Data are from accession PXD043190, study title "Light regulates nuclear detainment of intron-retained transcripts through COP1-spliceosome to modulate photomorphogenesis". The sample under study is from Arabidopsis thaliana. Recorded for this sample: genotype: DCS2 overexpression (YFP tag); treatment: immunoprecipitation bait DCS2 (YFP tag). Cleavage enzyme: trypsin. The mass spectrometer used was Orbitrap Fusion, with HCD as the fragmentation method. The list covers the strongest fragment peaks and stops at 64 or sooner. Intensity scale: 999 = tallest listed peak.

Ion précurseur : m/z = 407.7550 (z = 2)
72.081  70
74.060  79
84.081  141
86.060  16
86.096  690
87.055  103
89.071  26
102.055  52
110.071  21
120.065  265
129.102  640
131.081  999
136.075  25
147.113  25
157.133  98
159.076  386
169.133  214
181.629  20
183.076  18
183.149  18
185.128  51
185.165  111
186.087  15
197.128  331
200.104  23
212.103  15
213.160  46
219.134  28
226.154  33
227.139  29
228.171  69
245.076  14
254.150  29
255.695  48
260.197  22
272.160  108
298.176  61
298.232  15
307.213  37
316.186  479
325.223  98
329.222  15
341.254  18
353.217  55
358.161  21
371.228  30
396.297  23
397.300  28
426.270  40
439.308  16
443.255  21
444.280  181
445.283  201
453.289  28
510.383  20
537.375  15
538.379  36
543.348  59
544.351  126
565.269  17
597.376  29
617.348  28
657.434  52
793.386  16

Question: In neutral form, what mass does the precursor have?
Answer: It is 813.495 Da, since (m/z − 1.00728) × 2 gives that value.

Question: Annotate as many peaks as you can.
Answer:
mz,ion
120.065,y1 +T
219.134,y2 +V
316.186,y3 +P
444.280,y4 +K
543.348,y5 +V
159.076,b2 +SA
272.160,b3 +L
371.228,b4 +V
102.055,y1-H2O
298.176,y3-H2O
426.270,y4-H2O
254.150,b3-H2O
353.217,b4-H2O
131.081,a2
157.133,int. AL-CO
169.133,int. PV-CO
185.128,int. AL
185.165,int. LV-CO
197.128,int. PV
213.160,int. LV
226.154,int. KP
228.171,int. VK
325.223,int. VKP
341.254,int. LVK
72.081,V immonium
74.060,T immonium
84.081,K-NH3 immonium
86.096,L/I immonium

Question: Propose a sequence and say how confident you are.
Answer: SALVKPVT (confident, 99%)

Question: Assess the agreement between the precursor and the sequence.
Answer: Referenced to the computed m/z of 407.7553, the error is -0.7 ppm.

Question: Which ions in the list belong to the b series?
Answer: b2, b3 and b4.

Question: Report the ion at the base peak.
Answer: m/z 131.081, ion a2, the first 2 residues (SA), charge 1+, minus CO.

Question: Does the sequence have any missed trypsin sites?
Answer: No missed cleavages.